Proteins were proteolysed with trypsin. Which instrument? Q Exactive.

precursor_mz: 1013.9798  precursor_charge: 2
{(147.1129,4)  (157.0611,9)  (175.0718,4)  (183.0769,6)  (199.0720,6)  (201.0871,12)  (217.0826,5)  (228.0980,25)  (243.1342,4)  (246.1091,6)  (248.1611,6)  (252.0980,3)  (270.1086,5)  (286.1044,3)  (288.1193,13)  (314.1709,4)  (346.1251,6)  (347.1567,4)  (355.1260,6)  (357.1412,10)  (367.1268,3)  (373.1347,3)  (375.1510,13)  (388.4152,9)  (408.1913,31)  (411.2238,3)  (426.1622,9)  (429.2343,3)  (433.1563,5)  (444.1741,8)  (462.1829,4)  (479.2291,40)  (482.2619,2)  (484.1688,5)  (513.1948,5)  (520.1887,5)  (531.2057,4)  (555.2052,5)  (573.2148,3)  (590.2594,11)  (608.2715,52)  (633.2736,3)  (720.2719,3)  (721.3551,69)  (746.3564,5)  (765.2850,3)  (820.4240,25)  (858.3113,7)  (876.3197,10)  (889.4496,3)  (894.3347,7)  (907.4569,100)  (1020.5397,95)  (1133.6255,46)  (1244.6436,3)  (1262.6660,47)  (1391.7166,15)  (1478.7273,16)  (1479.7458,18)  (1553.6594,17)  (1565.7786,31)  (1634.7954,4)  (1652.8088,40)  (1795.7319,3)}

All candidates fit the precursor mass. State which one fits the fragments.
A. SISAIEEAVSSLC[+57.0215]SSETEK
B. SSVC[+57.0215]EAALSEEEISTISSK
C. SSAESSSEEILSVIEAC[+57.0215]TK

C, sequence SSAESSSEEILSVIEAC[+57.0215]TK. How many b and y ions does each candidate match? 1 for A, 2 for B and 20 for C.

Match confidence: 99%
Peak identities: {"y1": 147.1129, "y2": 248.1611, "y3": 408.1913, "y4": 479.2291, "y5": 608.2715, "y6": 721.3551, "y7": 820.4240, "y8": 907.4569, "y9": 1020.5397, "y10": 1133.6255, "y11": 1262.6660, "y12": 1391.7166, "y14": 1565.7786, "y15": 1652.8088, "b2": 175.0718, "b3": 246.1091, "b4": 375.1510, "b5": 462.1829, "b8": 765.2850, "b9": 894.3347, "y5-H2O": 590.2594, "y8-H2O": 889.4496, "y15-H2O": 1634.7954, "b2-H2O": 157.0611, "b3-H2O": 228.0980, "b4-H2O": 357.1412, "b5-H2O": 444.1741, "b6-H2O": 531.2057, "b9-H2O": 876.3197, "a4": 347.1567, "internal-AE-H2O": 183.0769, "internal-ES-H2O": 199.0720, "internal-AE": 201.0871, "internal-ES": 217.0826, "internal-EI": 243.1342, "internal-SAE-H2O": 270.1086, "internal-SAE": 288.1193, "internal-IEA": 314.1709, "internal-SEE": 346.1251, "internal-SVIE": 429.2343, "internal-SSEE": 433.1563}